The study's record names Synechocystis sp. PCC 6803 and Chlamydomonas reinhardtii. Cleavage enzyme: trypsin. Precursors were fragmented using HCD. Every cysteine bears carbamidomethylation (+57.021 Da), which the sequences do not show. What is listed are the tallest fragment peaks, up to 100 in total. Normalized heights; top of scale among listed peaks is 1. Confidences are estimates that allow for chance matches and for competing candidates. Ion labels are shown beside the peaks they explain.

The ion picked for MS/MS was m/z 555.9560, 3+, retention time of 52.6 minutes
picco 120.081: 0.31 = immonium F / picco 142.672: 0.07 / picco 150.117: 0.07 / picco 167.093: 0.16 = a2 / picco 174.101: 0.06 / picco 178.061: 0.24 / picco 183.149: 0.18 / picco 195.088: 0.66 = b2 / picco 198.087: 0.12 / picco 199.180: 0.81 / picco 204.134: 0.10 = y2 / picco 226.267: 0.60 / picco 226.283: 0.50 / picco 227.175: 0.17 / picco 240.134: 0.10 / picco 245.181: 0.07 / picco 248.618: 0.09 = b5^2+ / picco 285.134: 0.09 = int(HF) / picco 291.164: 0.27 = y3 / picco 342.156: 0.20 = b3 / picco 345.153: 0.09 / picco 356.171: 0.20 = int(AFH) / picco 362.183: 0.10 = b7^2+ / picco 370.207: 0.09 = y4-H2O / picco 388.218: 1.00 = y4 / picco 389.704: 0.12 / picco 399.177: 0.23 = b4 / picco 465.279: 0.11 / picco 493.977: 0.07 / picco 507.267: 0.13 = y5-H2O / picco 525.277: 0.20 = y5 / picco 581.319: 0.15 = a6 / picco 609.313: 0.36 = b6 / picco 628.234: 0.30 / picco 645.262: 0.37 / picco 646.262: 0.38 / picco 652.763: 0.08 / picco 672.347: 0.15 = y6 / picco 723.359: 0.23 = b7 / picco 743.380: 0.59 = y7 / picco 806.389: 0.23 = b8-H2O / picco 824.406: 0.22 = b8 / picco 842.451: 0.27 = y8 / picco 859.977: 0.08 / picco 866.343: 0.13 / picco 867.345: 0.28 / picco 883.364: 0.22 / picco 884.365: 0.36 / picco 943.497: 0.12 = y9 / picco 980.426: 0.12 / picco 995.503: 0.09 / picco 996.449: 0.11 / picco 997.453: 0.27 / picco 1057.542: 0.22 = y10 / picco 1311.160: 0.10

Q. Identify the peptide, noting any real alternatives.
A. GHFGPINTVAFHPSGK (high)

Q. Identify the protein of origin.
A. Eukaryotic translation initiation factor 3 subunit I (CHLRE_03g194400v5, A8IWL4, Chlamydomonas reinhardtii), residues 283 to 298.

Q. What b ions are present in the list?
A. b2, b3, b4, b5, b6, b7 and b8.

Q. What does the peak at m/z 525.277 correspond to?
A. The annotation at m/z 525.277 is y5, which stands for the last 5 residues (HPSGK), charge 1+.

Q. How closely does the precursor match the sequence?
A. The theoretical m/z is 555.9547, which gives an error of +2.3 ppm.